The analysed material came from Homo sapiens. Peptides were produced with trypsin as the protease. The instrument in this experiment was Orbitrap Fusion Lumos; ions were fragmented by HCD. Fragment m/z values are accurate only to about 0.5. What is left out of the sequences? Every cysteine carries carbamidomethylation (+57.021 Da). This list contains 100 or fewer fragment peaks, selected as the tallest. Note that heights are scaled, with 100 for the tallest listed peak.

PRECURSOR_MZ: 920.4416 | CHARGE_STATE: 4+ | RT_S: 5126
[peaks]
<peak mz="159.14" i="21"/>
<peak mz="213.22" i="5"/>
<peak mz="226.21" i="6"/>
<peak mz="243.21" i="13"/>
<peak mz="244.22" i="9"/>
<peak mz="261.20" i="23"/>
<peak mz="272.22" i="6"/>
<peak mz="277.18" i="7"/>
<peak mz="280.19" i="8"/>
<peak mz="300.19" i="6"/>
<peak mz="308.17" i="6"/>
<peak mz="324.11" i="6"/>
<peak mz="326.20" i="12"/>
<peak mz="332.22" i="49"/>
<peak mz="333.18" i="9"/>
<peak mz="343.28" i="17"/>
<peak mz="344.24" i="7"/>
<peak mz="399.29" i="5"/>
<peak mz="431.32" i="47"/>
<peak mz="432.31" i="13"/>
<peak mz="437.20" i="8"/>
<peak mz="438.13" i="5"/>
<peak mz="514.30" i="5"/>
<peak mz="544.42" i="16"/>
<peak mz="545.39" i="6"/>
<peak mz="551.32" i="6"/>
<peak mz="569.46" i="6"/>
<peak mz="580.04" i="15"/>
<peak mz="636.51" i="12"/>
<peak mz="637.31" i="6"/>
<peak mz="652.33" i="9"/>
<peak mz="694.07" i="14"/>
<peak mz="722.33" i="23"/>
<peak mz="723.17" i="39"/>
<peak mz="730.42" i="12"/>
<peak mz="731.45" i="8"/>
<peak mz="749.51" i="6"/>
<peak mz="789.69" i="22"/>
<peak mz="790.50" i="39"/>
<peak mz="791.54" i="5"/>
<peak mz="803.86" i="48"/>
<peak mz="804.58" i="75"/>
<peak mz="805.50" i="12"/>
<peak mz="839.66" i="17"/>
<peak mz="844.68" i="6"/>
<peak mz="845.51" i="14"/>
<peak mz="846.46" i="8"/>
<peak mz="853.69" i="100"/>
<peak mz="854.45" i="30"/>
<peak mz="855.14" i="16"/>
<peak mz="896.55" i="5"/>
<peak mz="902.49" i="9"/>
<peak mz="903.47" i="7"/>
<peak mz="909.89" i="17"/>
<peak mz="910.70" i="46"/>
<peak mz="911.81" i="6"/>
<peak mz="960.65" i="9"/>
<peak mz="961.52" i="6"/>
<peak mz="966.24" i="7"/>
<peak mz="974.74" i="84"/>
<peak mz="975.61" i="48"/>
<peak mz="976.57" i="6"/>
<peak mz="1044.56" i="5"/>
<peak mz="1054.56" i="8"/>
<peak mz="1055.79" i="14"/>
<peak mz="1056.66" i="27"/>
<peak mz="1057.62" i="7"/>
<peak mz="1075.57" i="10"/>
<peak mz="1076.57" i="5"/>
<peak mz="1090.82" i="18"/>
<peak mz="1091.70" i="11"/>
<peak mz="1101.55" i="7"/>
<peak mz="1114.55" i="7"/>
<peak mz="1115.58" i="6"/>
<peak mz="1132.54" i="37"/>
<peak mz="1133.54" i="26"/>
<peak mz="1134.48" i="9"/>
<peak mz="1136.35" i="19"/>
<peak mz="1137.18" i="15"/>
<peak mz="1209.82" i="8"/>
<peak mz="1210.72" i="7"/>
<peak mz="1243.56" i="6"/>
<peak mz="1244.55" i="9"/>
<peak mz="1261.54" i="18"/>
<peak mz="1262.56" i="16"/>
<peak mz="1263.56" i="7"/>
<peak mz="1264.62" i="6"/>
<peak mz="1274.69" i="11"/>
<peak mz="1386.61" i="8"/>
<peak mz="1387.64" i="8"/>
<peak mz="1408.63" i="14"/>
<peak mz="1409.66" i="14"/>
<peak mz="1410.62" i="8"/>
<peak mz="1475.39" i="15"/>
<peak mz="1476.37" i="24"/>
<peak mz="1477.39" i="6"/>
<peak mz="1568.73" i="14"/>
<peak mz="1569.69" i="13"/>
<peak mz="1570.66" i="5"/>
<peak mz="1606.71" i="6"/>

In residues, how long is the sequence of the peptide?
A total of 32 residues.

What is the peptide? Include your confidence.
{"WRPPDHIGAAGLDGYVLEYCFEGTEDWIVANK": "99%"}

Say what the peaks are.
853.69 = b16^2, 974.74 = b18^2 or y8, 332.22 = y3, 803.86 = b15^2, 431.32 = y4, 1132.54 = y10, 1133.54 = y10 M+1, 261.20 = y2, 722.33 = b14^2, 159.14 = imm(W), 1136.35 = b20^2, 1261.54 = y11 or y21^2, 909.89 = b17^2, 343.28 = b2, 544.42 = y5, 1475.39 = b26^2, 580.04 = b11^2, 694.07 = b13^2, 845.51 = y7, 1568.73 = y13, 1408.63 = y12, 432.31 = y4 M+1, 243.21 = y2-H2O, 1569.69 = y13 M+1, 326.20 = b2-NH3, 730.42 = y6, 636.51 = b12^2, 1075.57 = y9, 902.49 = b7, 652.33 = b5, 1244.55 = y11-NH3, 1387.64 = b13 M+1, 846.46 = y7 M+1, 1209.82 = b21^2, 1386.61 = b13, 1101.55 = b10, 1114.55 = y10-H2O, 903.47 = b7 M+1, 551.32 = b10^2, 545.39 = y5 M+1, 1606.71 = b15, 1076.57 = y9 M+1

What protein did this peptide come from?
Isoform 2 of Myosin-binding protein C, slow-type (MYBPC1, Q00872-2), residues 763 to 794; the same sequence is also encoded elsewhere (other genes: 3).